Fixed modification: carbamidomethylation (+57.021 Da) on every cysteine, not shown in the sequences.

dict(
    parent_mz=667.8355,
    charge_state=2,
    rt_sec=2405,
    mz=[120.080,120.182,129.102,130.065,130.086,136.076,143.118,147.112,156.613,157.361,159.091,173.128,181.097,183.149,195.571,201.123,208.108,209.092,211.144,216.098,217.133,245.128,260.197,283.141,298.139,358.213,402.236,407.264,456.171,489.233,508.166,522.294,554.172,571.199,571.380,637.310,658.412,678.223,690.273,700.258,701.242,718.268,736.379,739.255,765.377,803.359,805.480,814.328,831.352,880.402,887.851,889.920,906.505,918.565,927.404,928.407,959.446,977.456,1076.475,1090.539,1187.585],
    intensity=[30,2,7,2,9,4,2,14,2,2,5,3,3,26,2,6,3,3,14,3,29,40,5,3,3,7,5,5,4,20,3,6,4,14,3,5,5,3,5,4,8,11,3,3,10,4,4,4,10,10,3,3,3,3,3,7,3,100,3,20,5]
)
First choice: FPLPDNEDFIK (prob. 99%)
Elemental formula: C63H91N13O19 | Calculated monoisotopic mass: 1333.6554 Da | Mass error: +0.8 ppm | Share of listed intensity explained: 74% | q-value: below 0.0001 | Neutral mass: 1333.656 Da
Peak identities: 120.080: imm(F), 129.102: y1-H2O+, 130.086: y1-NH3+, 147.112: y1+, 183.149: internal-PL-CO, 211.144: internal-PL, 217.133: a2+, 245.128: b2+, 260.197: y2+, 358.213: b3+, 407.264: y3+, 456.171: internal-PDNE, 489.233: y8++, 522.294: y4+, 571.199: internal-PDNED, 718.268: internal-PDNEDF, 765.377: y6+, 880.402: y7+, 928.407: b8+, 959.446: y8-H2O+, 977.456: y8+, 1090.539: y9+, 1187.585: y10+

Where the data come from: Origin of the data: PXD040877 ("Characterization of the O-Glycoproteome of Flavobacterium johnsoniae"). In terms of species, the sample is from Flavobacterium johnsoniae UW101. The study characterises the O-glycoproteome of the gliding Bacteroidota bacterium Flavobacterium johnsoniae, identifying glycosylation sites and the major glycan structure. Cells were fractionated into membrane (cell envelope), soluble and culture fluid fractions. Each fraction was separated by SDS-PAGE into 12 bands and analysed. Experimental condition: strain: UW101; extract: SDS-PAGE gel bands, trypsin digest. The proteins underwent trypsin digestion. These spectra were measured on Orbitrap Fusion Lumos.